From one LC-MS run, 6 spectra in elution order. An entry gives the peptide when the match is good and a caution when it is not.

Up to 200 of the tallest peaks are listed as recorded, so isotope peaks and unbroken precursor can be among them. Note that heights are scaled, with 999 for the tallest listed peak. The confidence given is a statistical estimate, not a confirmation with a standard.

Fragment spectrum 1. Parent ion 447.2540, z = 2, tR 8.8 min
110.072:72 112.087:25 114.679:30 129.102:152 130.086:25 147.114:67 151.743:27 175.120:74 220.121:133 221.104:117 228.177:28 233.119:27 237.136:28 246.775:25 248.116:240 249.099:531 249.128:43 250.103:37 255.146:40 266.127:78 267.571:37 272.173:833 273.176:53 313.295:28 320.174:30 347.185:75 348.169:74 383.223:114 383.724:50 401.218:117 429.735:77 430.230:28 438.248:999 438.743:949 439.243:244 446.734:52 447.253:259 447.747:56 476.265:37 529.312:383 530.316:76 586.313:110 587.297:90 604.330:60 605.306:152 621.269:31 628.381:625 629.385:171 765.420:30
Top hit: no confident match

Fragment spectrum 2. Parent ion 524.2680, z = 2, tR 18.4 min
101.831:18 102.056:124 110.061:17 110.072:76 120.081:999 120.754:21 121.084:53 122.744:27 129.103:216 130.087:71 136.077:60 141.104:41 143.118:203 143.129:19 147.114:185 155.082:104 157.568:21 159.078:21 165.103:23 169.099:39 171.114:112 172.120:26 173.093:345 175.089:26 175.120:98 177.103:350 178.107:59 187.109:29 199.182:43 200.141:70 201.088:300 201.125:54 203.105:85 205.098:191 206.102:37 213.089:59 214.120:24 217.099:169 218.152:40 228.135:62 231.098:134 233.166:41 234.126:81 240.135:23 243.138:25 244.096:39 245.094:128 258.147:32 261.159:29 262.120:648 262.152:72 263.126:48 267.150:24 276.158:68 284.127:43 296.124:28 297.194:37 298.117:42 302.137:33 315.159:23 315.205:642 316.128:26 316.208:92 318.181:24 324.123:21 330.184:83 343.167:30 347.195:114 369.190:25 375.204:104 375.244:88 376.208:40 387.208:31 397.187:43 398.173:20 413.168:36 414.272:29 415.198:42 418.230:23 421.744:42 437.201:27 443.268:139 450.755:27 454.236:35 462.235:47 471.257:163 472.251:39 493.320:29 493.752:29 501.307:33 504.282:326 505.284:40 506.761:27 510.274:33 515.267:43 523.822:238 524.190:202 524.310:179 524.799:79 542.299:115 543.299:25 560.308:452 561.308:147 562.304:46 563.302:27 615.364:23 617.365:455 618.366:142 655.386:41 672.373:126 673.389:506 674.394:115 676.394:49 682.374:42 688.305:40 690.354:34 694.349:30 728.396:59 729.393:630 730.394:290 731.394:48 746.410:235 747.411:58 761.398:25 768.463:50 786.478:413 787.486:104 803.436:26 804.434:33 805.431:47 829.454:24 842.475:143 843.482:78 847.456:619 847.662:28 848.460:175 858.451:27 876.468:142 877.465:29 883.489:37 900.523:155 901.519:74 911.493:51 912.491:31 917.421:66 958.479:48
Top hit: AETELELSR (85%)
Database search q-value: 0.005
Source protein: histidine kinase (C3Y92_11845, A0A4P6HMM2)
Interpreted peaks:
immonium E: 102.056
a2: 173.093
y1: 175.120
b2: 201.088
y2: 262.152
b3-H2O: 284.127
b3: 302.137
b4-H2O: 413.168
y4: 504.282
y4 13C: 505.284
prec-H2O++: 515.267
y5: 617.365
y5 13C: 618.366
y6-H2O: 728.396
y6: 746.410
y6 13C: 747.411
y7-H2O: 829.454
y7: 847.456
y7 13C: 848.460

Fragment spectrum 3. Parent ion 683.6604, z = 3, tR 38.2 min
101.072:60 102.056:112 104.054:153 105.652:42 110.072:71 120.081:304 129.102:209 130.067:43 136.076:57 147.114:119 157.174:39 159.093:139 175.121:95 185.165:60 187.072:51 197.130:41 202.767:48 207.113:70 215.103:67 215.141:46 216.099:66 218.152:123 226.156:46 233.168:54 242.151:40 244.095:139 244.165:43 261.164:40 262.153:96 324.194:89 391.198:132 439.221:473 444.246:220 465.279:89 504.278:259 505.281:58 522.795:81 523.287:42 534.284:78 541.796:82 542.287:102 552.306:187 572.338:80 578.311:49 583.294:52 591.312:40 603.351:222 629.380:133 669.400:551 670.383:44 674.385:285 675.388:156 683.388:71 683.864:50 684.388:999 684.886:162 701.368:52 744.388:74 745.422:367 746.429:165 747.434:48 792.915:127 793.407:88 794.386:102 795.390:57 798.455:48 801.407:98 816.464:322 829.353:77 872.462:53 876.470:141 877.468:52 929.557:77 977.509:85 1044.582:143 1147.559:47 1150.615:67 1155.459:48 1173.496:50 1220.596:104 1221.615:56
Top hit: unidentified
A peptide near this m/z would explain some peaks: NEWANNVGGETMAAVIESR, 3+, precursor 683.33. Ions: y1 175.121, b2 244.095, y2 262.153, y4 504.278, y6 674.385, y7 745.422, y9 977.509, y12 1220.596

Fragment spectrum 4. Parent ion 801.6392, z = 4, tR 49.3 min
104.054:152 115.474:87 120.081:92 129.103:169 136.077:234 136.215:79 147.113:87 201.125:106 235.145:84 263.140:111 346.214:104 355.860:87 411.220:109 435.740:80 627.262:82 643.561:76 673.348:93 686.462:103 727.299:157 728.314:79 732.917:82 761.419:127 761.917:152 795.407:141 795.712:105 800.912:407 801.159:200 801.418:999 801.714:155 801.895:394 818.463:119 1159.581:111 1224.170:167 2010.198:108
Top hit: no reliable match

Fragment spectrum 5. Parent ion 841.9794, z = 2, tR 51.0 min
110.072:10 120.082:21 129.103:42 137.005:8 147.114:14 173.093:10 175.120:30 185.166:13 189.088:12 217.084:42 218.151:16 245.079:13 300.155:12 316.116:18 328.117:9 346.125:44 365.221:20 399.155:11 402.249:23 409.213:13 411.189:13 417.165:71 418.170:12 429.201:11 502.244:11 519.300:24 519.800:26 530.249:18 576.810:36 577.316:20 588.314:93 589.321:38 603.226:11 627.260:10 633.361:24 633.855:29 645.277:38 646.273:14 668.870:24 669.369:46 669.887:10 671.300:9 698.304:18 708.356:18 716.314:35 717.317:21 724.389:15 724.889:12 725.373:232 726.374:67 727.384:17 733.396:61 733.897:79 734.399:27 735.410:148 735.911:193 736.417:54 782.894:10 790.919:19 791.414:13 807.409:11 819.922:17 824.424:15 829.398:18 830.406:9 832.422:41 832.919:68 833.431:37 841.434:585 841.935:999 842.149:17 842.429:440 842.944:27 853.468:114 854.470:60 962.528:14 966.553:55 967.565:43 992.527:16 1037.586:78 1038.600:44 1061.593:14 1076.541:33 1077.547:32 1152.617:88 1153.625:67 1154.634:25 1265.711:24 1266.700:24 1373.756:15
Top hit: no peptide assigned

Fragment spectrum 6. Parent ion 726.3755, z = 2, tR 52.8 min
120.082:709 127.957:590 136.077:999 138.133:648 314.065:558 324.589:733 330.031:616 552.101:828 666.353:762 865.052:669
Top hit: RSNWLEYQSLR (55%)
Interpreted peaks:
immonium Y: 136.077
y5: 666.353

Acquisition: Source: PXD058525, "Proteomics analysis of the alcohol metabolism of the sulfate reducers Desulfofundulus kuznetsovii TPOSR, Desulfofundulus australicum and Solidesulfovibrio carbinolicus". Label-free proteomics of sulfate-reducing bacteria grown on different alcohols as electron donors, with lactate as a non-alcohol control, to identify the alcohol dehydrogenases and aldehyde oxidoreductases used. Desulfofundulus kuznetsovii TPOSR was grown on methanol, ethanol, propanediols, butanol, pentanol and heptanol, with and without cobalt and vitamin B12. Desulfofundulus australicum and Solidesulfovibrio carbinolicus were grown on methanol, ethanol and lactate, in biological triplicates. The sample: material: cells; genotype: wild type; treatment: electron donor: methanol; dose: 20 mM; medium: sulfate basal medium with cobalt and vitamin B12; time: mid-exponential phase. Digestion protease: trypsin. Run on Orbitrap Exploris 480, fragmented with HCD.